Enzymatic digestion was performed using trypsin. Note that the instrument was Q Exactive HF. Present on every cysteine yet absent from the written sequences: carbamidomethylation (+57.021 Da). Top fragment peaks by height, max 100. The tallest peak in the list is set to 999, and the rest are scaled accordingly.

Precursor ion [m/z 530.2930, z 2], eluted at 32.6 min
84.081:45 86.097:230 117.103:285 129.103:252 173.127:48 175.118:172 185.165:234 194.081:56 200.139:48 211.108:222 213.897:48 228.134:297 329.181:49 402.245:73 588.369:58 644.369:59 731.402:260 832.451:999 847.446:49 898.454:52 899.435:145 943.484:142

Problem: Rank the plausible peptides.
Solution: VQTSLEQVR 99%

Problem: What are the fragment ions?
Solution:
- 832.451: y7
- 228.134: b2
- 731.402: y6
- 86.097: Imm-L/I
- 211.108: b2-NH3
- 175.118: y1
- 943.484: y8-NH3
- 402.245: y3
- 644.369: y5
- 329.181: b3
- 200.139: a2